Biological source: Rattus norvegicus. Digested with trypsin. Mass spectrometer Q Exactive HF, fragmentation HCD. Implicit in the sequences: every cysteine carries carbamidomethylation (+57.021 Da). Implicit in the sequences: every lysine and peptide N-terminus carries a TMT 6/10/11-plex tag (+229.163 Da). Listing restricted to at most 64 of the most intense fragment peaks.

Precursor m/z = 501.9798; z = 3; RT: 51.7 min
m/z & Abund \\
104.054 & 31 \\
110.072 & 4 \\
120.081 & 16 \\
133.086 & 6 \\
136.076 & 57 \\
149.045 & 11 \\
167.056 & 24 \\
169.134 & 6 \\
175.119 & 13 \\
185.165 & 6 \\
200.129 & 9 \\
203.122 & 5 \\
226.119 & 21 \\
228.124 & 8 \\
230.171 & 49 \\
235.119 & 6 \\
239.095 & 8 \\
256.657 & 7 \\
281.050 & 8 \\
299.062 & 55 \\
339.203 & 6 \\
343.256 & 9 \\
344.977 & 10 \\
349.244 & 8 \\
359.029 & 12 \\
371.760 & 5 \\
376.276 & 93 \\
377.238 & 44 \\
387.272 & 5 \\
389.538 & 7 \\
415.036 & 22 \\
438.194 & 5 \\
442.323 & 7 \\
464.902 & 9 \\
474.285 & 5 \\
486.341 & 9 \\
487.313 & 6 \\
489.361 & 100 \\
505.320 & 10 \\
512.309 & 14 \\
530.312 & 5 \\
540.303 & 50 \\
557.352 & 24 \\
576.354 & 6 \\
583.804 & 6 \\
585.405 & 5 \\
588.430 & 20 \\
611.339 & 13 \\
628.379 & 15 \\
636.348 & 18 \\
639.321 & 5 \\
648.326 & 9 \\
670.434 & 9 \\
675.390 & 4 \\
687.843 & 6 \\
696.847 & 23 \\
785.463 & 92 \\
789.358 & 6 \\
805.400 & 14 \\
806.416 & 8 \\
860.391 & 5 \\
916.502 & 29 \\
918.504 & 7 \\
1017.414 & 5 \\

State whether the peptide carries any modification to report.
No, none to report.

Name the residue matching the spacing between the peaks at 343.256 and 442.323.
The gap amounts to 99.067; the matching residue is valine (V) at residue mass 99.068.

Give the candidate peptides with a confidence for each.
* LVDLDMVLK (prob. 99%)

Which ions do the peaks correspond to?
104.05: imm(M)
230.17: intact tag
343.26: b1
376.28: y1
442.32: b2
489.36: y2
557.35: b3
588.43: y3
670.43: b4
785.46: b5
916.50: b6

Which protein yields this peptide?
Aldehyde dehydrogenase, mitochondrial (Aldh2, P11884), residues 138 to 146.

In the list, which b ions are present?
b1, b2, b3, b4, b5 and b6.

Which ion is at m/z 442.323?
The ion observed at m/z 442.323 is b2. It represents the first 2 residues (LV), charge 1+.

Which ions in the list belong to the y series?
y1, y2 and y3.